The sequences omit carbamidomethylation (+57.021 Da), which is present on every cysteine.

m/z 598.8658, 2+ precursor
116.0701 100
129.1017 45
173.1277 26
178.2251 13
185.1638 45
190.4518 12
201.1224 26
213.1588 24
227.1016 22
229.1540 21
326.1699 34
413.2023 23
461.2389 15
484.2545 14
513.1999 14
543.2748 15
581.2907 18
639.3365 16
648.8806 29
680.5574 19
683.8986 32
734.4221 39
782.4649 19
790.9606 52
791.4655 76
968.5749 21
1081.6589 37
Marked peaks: 116.0701 y1+ | 173.1277 a2+ | 201.1224 b2+ | 229.1540 y2+ | 543.2748 b5+ | 639.3365 b6-NH3+ | 968.5749 b9+ | 1081.6589 b10+
Hits:
1. ISVENLIAKLP (confidence 90%)
Monoisotopic mass: 1195.7176 Da | Error: -0.5 ppm | Backbone bonds with an ion: 4 of 10 | Protein: Coproheme decarboxylase (chdC, A0QW25) | Position in protein: 221-231 | Taxon: Mycolicibacterium smegmatis | Neutral mass: 1195.717 Da | Residues the ladder does not order: I1-S2, V3-N5, L6-K9

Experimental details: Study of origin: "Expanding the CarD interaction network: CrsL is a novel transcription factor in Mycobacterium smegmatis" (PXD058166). Sample from Mycolicibacterium smegmatis. The proteins were cleaved with trypsin. Which instrument and fragmentation? Orbitrap Fusion Lumos and HCD.